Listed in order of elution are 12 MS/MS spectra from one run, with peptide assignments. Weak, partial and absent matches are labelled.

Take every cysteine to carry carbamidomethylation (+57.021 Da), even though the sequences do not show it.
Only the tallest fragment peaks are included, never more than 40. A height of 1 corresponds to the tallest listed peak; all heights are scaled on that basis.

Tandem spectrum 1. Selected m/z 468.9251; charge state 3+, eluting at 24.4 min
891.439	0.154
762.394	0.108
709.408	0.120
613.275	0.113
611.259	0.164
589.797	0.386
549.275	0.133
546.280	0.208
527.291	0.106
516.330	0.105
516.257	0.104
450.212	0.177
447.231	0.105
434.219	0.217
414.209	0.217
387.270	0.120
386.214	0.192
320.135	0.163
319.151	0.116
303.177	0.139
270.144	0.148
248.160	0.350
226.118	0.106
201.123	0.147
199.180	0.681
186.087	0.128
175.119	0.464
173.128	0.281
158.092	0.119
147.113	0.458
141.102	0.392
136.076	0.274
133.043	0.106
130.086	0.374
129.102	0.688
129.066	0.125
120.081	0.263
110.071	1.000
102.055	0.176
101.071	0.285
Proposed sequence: IISSLEQKEETK
Chance of being right: 99%
Other possibilities: none
PTMs: none; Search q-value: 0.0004; From protein: 14-3-3 protein epsilon (LOC115593449, A0A671W001); Organism: Sparus aurata
Labelled peaks: [(101.071, "immonium Q"), (102.055, "immonium E"), (129.102, "y1-H2O+"), (130.086, "y1-NH3+"), (147.113, "y1+"), (199.180, "a2+"), (248.160, "y2+"), (546.280, "y9++"), (589.797, "y10++"), (762.394, "y6+"), (891.439, "y7+")]

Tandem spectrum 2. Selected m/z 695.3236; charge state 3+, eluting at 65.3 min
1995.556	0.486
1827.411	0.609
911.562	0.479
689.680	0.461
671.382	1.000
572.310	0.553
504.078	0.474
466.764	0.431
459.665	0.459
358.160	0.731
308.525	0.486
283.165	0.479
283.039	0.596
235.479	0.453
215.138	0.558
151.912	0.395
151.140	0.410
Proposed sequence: LEDICPSTHNMDVPNVSR
Chance of being right: 60%
Other possibilities: none
Labelled peaks: [(215.138, "a2+"), (358.160, "b3+"), (572.310, "y5+"), (671.382, "y6+")]

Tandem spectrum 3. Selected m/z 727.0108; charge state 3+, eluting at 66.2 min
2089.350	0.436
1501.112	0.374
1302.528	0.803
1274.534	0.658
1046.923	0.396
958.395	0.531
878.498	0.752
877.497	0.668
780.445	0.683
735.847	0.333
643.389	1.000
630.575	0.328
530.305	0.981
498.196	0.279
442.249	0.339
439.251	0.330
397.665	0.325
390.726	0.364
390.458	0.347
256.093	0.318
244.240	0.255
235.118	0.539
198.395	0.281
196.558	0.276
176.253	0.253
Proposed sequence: [Gln->pyro-Glu]-QMERDESVGESAPHIANIGR
Chance of being right: 90%
Other possibilities: none
PTMs: cyclisation to pyroglutamate on the N-terminus; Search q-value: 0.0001; From protein: F-actin-capping protein subunit beta (CAPZB, A0A671TJJ0); Organism: Sparus aurata
Labelled peaks: [(235.118, "internal PH"), (390.726, "y7++"), (439.251, "y8++"), (530.305, "y5+"), (643.389, "y6+"), (780.445, "y7+"), (877.497, "y8+"), (958.395, "b8+"), (1274.534, "a12+"), (1302.528, "b12+")]

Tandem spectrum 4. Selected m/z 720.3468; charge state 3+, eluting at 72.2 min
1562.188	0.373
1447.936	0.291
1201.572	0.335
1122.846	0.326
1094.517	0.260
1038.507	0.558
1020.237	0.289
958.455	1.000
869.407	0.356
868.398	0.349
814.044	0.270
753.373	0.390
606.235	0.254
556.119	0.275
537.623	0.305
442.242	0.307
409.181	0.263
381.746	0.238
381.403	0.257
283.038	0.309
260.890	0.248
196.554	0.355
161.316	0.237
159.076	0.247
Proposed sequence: ASGTGRELGEYGLDNYTEVK
Chance of being right: 90%
Other possibilities: none
PTMs: none; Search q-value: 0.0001; From protein: aldehyde dehydrogenase (NAD(+)) (ALDH2, A0A671XID6); Organism: Sparus aurata
Labelled peaks: [(159.076, "b2+"), (753.373, "y6+"), (868.398, "y7+"), (869.407, "y7+ M+1"), (958.455, "b10+"), (1038.507, "y9+"), (1201.572, "y10+")]

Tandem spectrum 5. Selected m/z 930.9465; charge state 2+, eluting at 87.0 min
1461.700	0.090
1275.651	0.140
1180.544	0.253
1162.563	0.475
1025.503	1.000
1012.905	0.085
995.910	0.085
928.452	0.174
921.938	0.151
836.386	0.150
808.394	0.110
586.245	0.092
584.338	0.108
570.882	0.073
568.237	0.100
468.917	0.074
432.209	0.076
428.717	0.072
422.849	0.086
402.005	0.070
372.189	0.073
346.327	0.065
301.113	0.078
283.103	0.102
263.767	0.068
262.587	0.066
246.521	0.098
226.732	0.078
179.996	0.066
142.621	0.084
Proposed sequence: ENGVDAIHPGYGFLSER
Chance of being right: 90%
Other possibilities: none
PTMs: none; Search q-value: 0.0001; From protein: Pyruvate carboxylase (PC, A0A671YZ76); Organism: Sparus aurata
Labelled peaks: [(283.103, "b3-H2O+"), (301.113, "b3+"), (568.237, "b6-H2O+"), (586.245, "b6+"), (808.394, "a8+"), (836.386, "b8+"), (921.938, "parent-H2O++"), (928.452, "y8+"), (1025.503, "y9+"), (1162.563, "y10+"), (1275.651, "y11+"), (1461.700, "y13+")]

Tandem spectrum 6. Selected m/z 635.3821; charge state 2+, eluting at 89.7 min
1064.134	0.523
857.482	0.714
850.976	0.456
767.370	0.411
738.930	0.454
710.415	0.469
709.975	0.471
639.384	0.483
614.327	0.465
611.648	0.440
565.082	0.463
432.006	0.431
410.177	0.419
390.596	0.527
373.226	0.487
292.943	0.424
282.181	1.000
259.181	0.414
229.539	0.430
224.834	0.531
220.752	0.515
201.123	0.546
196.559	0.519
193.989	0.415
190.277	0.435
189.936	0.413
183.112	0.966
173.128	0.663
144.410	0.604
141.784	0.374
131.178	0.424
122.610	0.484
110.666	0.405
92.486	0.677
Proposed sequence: VTVLFAGQPIPK
Chance of being right: 90%
Other possibilities: none
PTMs: none; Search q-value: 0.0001; From protein: Filamin B (FLNB, A0A671XTP3); Organism: Sparus aurata
Labelled peaks: [(173.128, "a2+"), (183.112, "b2-H2O+"), (201.123, "b2+"), (282.181, "b3-H2O+"), (639.384, "y6+"), (710.415, "y7+"), (857.482, "y8+")]

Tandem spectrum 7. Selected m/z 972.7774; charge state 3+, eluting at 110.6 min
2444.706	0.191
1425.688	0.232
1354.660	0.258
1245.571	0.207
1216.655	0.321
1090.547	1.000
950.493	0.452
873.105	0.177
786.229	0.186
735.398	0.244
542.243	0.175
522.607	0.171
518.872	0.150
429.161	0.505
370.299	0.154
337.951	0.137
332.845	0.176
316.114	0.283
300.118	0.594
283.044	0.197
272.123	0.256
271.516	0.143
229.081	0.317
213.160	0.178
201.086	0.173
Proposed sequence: [Acetyl]-ADAELDFQTGDAGASATYPMQCSALRK
Chance of being right: 90%
Other possibilities: none
PTMs: acetylation on the N-terminus; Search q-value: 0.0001; From protein: Eukaryotic translation initiation factor 5A (EIF5A, A0A671W771); Organism: Sparus aurata
Labelled peaks: [(201.086, "a2+"), (229.081, "b2+"), (272.123, "a3+"), (300.118, "b3+"), (316.114, "internal DAE"), (429.161, "b4+"), (542.243, "b5+"), (1090.547, "y9+"), (1354.660, "y11+"), (1425.688, "y12+")]

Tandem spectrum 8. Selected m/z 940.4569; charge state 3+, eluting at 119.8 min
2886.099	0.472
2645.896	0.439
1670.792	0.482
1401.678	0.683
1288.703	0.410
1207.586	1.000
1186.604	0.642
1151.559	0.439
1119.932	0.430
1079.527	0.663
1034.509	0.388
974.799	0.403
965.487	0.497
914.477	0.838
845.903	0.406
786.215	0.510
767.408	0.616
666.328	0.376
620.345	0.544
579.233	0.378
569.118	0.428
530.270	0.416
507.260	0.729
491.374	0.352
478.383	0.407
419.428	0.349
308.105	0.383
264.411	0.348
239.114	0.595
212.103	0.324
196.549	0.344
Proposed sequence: HTGPGILSMANAGPNTNGSQFFLCTVK
Chance of being right: 90%
Other possibilities: none
PTMs: only the fixed ones; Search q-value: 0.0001; From protein: Peptidyl-prolyl cis-trans isomerase (LOC115592636, A0A671YKH6); Organism: Sparus aurata
Labelled peaks: [(212.103, "internal PN"), (239.114, "b2+"), (507.260, "y4+"), (620.345, "y5+"), (767.408, "y6+"), (845.903, "b18++"), (914.477, "y7+"), (965.487, "b10+"), (1079.527, "b11+"), (1186.604, "y10+"), (1207.586, "b13+"), (1401.678, "y12+")]

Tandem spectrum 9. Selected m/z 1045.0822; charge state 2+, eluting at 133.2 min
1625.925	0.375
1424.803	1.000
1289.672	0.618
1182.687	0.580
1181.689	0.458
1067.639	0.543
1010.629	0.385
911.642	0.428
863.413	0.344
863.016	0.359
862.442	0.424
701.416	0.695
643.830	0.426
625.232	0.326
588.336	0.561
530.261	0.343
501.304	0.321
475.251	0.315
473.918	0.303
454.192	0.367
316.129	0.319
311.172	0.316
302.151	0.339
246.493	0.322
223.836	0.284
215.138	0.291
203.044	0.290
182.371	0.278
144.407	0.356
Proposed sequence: LTYSTVSGVNGPLVILDNVK
Chance of being right: 90%
Other possibilities: none
PTMs: none; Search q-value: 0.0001; From protein: Vacuolar proton pump subunit B (atp6v1ba, A0A671UXZ1); Organism: Sparus aurata
Labelled peaks: [(215.138, "b2+"), (475.251, "y4+"), (588.336, "y5+"), (701.416, "y6+"), (1010.629, "y9+"), (1067.639, "y10+"), (1181.689, "y11+"), (1182.687, "y11+ M+1"), (1289.672, "b13+"), (1424.803, "y14+")]

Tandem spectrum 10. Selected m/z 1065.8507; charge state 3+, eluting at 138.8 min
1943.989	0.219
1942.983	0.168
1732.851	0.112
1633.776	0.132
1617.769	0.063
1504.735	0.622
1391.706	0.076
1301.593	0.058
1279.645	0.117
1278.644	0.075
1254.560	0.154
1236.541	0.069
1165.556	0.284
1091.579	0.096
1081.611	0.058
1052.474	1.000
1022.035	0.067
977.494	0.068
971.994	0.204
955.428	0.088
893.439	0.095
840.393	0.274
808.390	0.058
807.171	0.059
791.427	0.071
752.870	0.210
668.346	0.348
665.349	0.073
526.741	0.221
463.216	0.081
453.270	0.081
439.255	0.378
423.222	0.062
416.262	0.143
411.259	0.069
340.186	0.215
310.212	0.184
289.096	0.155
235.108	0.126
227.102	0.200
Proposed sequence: YASICQM[Oxidation]NGLVPIVEPEILPDGDHDLQR
Chance of being right: 90%
Other possibilities: none
PTMs: oxidation on M7; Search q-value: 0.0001; From protein: Fructose-bisphosphate aldolase B (aldob, P53447); Organism: Sparus aurata
Labelled peaks: [(227.102, "internal EP"), (235.108, "b2+"), (289.096, "internal CQ"), (310.212, "internal LVP"), (340.186, "internal PEI"), (416.262, "y3+"), (439.255, "internal PIVE"), (453.270, "internal PEIL"), (526.741, "y9++"), (665.349, "internal PIVEPE"), (668.346, "y5+"), (752.870, "y13++"), (808.390, "y14-H2O++"), (840.393, "y7+"), (955.428, "y8+"), (971.994, "y17++"), (1052.474, "y9+"), (1165.556, "y10+"), (1236.541, "b11-NH3+"), (1278.644, "y11+"), (1279.645, "y11+ M+1"), (1504.735, "y13+"), (1633.776, "y14+"), (1732.851, "y15+"), (1942.983, "y17+"), (1943.989, "y17+ M+1")]

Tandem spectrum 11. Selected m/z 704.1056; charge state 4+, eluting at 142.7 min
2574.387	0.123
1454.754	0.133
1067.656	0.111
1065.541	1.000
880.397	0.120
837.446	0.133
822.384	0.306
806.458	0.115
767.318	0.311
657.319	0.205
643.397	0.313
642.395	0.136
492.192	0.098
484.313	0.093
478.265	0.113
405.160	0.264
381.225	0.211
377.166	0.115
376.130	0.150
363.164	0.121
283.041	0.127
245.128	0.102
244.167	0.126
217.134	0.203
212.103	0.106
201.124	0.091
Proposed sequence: ATGAELNVLPFCSQFIPMEVIDHPK
Chance of being right: 60%
Other possibilities: none
Labelled peaks: [(212.103, "b3-H2O+"), (244.167, "y2+"), (363.164, "internal SQF"), (376.130, "internal CSQ"), (381.225, "y3+"), (405.160, "internal PFC"), (492.192, "internal PFCS"), (657.319, "b7+"), (767.318, "internal PFCSQF"), (837.446, "y7+"), (1065.541, "y9+")]

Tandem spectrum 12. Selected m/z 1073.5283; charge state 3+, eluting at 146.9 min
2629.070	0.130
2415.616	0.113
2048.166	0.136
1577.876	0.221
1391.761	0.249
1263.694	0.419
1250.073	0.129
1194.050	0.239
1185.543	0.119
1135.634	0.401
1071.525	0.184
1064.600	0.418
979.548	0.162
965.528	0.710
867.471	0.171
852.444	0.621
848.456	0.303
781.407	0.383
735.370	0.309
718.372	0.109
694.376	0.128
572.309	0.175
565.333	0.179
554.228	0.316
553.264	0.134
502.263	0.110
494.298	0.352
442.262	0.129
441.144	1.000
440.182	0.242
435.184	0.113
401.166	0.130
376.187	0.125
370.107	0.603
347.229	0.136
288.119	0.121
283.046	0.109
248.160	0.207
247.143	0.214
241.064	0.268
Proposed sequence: VFEYLTLLQCCPTSDGAGAAVLASEAFVTK
Chance of being right: 99%
Other possibilities: none
PTMs: only the fixed ones; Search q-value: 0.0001; From protein: Sterol carrier protein 2 (SCP2, A0A671V0N2); Organism: Sparus aurata
Labelled peaks: [(247.143, "b2+"), (248.160, "y2+"), (288.119, "internal ASE"), (347.229, "y3+"), (376.187, "b3+"), (401.166, "internal PTSD"), (435.184, "internal SEAF"), (440.182, "internal FEY"), (494.298, "y4+"), (553.264, "internal FEYL"), (565.333, "y5+"), (694.376, "y6+"), (735.370, "b6-H2O+"), (781.407, "y7+"), (848.456, "b7-H2O+"), (852.444, "y8+"), (965.528, "y9+"), (979.548, "b8+"), (1064.600, "y10+"), (1135.634, "y11+"), (1263.694, "y13+"), (1391.761, "y15+")]

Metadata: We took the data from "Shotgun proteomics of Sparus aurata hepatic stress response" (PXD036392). The sample material stems from Sparus aurata. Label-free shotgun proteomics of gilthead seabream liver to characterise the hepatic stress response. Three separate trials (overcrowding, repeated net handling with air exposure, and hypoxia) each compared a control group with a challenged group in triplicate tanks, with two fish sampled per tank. Recorded for this sample: material: liver; trial: net handling; time: 45 days. Enzyme: trypsin. Instrument for these spectra: Q Exactive.